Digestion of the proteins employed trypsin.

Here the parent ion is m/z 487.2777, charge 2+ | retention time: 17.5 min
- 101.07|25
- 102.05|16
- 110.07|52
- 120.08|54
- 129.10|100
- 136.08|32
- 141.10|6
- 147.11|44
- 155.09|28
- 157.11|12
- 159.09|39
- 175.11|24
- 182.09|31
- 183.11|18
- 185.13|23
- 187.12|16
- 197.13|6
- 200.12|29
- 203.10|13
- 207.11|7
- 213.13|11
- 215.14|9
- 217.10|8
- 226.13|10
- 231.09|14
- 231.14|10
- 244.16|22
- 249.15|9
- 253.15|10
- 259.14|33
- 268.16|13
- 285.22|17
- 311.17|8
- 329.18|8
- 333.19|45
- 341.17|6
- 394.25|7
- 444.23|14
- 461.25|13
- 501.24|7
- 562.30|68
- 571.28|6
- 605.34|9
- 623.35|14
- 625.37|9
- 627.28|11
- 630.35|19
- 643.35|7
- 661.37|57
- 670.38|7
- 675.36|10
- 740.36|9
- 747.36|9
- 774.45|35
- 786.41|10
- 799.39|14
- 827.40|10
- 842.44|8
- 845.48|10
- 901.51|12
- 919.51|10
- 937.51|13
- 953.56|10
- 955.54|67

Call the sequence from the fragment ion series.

At charge 2+, a precursor m/z of 487.2777 gives a neutral mass of 972.541 Da.

Start at 19.018 (water plus a proton) and follow the y series from the C-terminus:
y1 147.11: +128.09 = K
y2 333.19: +186.08 = W
y3 461.25: +128.06 = Q
y4 562.30: +101.05 = T
y5 661.37: +99.07 = V
y6 774.45: +113.08 = L/I
y7 845.48: +71.03 = A
Remainder from the last y ion to MH+: 128.07 = Q

Match: QAIVTQWK, calculated mass 972.539 Da. Caveat: nothing in these steps tells L from I.

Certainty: firm, 99%
Peak assignments: 101.07 = a1; 147.11 = y1; 159.09 = immonium W; 182.09 = b2-H2O; 311.17 = int(VTQ-H2O); 329.18 = int(VTQ); 333.19 = y2; 394.25 = b4-H2O; 444.23 = y3-NH3; 461.25 = y3; 562.30 = y4; 623.35 = b6-H2O; 643.35 = y5-H2O; 661.37 = y5; 774.45 = y6; 845.48 = y7